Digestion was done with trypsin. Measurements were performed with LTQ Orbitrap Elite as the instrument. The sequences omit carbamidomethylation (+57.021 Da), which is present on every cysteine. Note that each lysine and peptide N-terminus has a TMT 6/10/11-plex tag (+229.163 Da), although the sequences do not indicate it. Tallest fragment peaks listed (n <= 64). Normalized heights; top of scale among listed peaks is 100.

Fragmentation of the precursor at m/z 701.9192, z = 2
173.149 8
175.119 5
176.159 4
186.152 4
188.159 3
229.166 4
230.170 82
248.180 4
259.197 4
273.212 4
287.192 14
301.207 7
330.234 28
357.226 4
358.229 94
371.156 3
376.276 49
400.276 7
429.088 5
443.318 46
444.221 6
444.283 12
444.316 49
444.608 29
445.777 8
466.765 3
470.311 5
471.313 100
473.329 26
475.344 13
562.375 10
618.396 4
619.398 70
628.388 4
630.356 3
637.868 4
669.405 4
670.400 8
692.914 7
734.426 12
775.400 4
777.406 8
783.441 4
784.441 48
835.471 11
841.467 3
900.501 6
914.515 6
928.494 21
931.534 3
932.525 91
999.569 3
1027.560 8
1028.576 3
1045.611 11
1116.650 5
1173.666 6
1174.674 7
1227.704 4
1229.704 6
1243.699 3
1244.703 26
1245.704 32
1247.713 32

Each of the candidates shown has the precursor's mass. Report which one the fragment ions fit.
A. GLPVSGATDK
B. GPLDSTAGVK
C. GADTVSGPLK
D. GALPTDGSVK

Pick D, GALPTDGSVK. Counting the matched b and y ions gives 5 for A, 6 for B, 6 for C and 17 for D.

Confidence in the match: 99%
Fragment annotation: 376.276 y1 | 475.344 y2 | 562.375 y3 | 619.398 y4 | 734.426 y5 | 835.471 y6 | 932.525 y7 | 466.765 y7++ | 1045.611 y8 | 1116.650 y9 | 287.192 b1 | 358.229 b2 | 471.313 b3 | 784.441 b6 | 841.467 b7 | 928.494 b8 | 1027.560 b9 | 914.515 y7-H2O | 1028.576 y8-NH3 | 259.197 a1 | 330.234 a2 | 443.318 a3 | 900.501 a8 | 999.569 a9 | 692.914 prec-H2O++ | 371.156 PTDG internal | 230.170 tag ion